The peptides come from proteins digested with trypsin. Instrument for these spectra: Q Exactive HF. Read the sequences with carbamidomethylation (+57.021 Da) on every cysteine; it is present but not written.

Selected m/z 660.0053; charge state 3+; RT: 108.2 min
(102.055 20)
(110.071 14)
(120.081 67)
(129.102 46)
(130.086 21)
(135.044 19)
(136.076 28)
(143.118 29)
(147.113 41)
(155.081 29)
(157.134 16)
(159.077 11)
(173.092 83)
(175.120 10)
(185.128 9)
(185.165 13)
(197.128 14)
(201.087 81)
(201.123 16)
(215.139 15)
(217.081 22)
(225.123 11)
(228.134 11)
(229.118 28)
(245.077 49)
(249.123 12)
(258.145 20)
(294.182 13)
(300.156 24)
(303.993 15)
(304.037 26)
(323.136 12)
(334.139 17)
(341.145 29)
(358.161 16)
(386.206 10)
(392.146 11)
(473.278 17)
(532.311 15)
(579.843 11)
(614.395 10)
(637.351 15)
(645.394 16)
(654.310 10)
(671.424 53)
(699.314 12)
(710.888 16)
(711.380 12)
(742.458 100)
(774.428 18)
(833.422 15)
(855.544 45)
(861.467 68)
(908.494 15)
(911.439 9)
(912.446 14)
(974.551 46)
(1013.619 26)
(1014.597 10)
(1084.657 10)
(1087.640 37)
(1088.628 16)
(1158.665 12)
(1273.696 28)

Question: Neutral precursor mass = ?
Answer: It is 1976.994 Da, since (m/z − 1.00728) × 3 gives that value.

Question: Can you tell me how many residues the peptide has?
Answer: It contains 17 residues.

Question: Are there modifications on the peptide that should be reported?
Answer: Yes: deamidation on N7.

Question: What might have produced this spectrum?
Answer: AEIDEFN(deam)AIISELKEQK, firm

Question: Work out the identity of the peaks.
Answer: [(102.055, "imm(E)"), (120.081, "imm(F)"), (129.102, "y1-H2O"), (130.086, "y1-NH3"), (147.113, "y1"), (173.092, "a2"), (201.087, "b2"), (258.145, "y2-NH3"), (300.156, "internal N(deam)AI"), (334.139, "internal FN(deam)A"), (358.161, "internal EID"), (386.206, "y3-H2O"), (392.146, "internal DEF"), (532.311, "y4"), (579.843, "y10 2+"), (637.351, "y11 2+"), (645.394, "y5"), (710.888, "y12 2+"), (774.428, "y6"), (861.467, "y7"), (974.551, "y8"), (1087.640, "y9"), (1158.665, "y10"), (1273.696, "y11")]

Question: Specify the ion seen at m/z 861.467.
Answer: The peak at m/z 861.467 is assigned to y7, which represents the last 7 residues (SELKEQK), charge 1+.

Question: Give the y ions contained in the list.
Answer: y1, y4, y5, y6, y7, y8, y9, y10, y11 and y12.

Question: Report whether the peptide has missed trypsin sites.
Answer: Number missed: 1, directly after K14.